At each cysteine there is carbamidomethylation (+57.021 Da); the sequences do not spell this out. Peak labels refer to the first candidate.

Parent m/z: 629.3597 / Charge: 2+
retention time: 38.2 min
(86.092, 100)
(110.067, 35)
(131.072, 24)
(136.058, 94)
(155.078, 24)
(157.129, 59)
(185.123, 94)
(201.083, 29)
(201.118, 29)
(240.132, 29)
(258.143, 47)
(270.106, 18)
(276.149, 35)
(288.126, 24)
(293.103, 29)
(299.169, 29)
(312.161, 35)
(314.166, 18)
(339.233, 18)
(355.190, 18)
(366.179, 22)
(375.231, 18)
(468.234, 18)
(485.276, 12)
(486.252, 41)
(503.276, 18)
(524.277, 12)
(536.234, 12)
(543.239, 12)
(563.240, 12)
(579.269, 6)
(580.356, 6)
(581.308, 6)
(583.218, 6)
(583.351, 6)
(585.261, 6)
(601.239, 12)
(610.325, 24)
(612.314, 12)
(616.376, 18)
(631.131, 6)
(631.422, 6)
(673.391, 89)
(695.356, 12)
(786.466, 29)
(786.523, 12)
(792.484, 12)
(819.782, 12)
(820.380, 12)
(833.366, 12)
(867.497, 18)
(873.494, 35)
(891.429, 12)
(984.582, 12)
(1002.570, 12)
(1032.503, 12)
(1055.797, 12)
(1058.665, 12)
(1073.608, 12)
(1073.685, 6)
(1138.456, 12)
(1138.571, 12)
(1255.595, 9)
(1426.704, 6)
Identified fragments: y2 at 276.149; y3 at 375.231; y4 at 503.276; y5 at 616.376; y6 at 673.391; y7 at 786.466; y8 at 873.494; y9 at 1002.570; y10 at 1073.608; b2 at 185.123; y2-H2O at 258.143; y4-H2O at 485.276; y4-NH3 at 486.252; a2 at 157.129; internal-GIQ at 299.169; internal-LAE at 314.166
Possible peptides:
#1 ALAESIGIQVEK	0.50
#2 ALAESLGIQVEK	0.50
I/L variants: identical fragment masses.
Precursor neutral mass: 1256.705 Da

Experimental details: Digest: trypsin.